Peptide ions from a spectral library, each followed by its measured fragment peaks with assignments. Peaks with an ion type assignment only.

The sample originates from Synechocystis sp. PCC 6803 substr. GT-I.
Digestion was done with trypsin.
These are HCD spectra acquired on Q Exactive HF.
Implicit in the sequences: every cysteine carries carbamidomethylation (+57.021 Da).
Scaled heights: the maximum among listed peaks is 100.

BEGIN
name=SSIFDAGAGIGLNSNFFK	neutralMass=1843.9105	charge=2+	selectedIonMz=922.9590
• 129.102 = 9.73 [y1-H2O]
• 147.113 = 4.93 [y1]
• 175.071 = 6.65 [b2]
• 201.124 = 7.81 [SI internal]
• 263.103 = 12.11 [FD internal]
• 270.145 = 53.13 [b3-H2O]
• 288.155 = 23.45 [b3]
• 294.182 = 14.61 [y2]
• 315.130 = 5.10 [DAGA internal]
• 334.139 = 6.21 [FDA internal]
• 376.186 = 10.23 [IFD internal]
• 435.223 = 7.01 [b4]
• 441.249 = 12.23 [y3]
• 532.238 = 10.39 [b5-H2O]
• 538.268 = 5.52 [y4-NH3]
• 550.251 = 7.63 [b5]
• 555.295 = 10.48 [y4]
• 642.329 = 17.05 [y5]
• 660.299 = 4.80 [b7-H2O]
• 731.336 = 5.11 [b8-H2O]
• 739.341 = 5.59 [y6-NH3]
• 749.350 = 5.84 [b8]
• 756.367 = 31.39 [y6]
• 788.361 = 5.78 [b9-H2O]
• 806.372 = 6.67 [b9]
• 869.452 = 13.36 [y7]
• 909.450 = 7.50 [y8-NH3]
• 926.473 = 100.00 [y8]
• 1039.557 = 21.55 [y9]
• 1079.551 = 8.22 [y10-NH3]
• 1096.579 = 80.43 [y10]
• 1167.615 = 34.82 [y11]
• 1207.611 = 6.93 [y12-NH3]
• 1224.638 = 79.53 [y12]
• 1295.675 = 39.80 [y13]
• 1410.702 = 38.37 [y14]
• 1557.770 = 18.25 [y15]
END
ID confidence: 0.99